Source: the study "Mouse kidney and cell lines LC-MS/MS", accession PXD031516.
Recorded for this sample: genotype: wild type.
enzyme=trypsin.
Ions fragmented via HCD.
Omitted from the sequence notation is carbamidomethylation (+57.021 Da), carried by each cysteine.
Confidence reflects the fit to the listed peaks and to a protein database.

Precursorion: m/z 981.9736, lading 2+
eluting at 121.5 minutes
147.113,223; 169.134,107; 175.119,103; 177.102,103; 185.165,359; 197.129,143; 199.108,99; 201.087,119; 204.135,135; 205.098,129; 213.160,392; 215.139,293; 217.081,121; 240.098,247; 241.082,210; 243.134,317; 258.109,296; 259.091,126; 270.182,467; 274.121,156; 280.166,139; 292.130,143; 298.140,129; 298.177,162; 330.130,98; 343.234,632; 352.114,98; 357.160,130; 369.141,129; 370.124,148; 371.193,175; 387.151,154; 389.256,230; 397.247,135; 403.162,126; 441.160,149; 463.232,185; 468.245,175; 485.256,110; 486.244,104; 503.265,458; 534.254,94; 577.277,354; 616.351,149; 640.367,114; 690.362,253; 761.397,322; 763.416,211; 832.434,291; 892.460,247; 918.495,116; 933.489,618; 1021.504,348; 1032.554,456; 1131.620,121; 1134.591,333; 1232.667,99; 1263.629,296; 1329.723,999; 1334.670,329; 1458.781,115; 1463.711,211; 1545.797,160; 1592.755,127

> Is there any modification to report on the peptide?
No, there is none to report.

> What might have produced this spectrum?
LEQEEAELEEFLCPVK - 0.99

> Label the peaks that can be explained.
y1 = 147.11, a2 = 215.14, b2 = 243.13, internal EEA = 330.13, y3 = 343.23, internal CPV = 357.16, internal EQE-H2O = 369.14, b3 = 371.19, internal EQE = 387.15, y4-H2O = 485.26, y4 = 503.27, y5 = 616.35, y6 = 763.42, y7 = 892.46, y8 = 1021.50, y9 = 1134.59, y10 = 1263.63, y11 = 1334.67, y12 = 1463.71, y13 = 1592.76
Apparently also in the isolation window: VLGFSEPTVVTAALNCVGK, charge 2, m/z 981.53; its peaks: y2 = 204.14, b2 = 213.16, b3 = 270.18, y4 = 463.23, y5 = 577.28, y6 = 690.36, y7 = 761.40, y8 = 832.43, y9 = 933.49, y10 = 1032.55, y11 = 1131.62, y12 = 1232.67, y13 = 1329.72, y15 = 1545.80